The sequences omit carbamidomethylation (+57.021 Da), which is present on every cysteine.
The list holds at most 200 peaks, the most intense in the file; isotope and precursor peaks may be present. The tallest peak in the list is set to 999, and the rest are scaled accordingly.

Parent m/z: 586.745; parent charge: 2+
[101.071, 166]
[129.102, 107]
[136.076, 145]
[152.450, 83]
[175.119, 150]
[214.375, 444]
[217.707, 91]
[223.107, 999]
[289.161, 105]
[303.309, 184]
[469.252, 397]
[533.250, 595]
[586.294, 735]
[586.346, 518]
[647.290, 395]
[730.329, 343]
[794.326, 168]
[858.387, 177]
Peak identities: 175.119 -> y1 +R; 289.161 -> y2 +N; 533.250 -> y4 +PM(+15.99); 647.290 -> y5 +N; 794.326 -> y6 +M(+15.99); 469.252 -> y4-CH4SO; 730.329 -> y6-CH4SO; 858.387 -> y7-CH4SO; 223.107 -> a2; 101.071 -> imm(Q); 136.076 -> imm(Y)
Putative peptide: SYQM(+15.99)NPM(+15.99)NR
Assignment confidence: very strong
Modified residues: oxidation on M4 and oxidation on M7; Molecular formula: C46H73N15O17S2; Theoretical neutral mass: 1171.4750 Da; Matched intensity: 63%; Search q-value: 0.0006; Precursor neutral mass: 1171.475 Da; Residues the ladder does not order: S1-Q3, P6-M7

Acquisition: The protease here was trypsin. Source instrument: Q Exactive HF.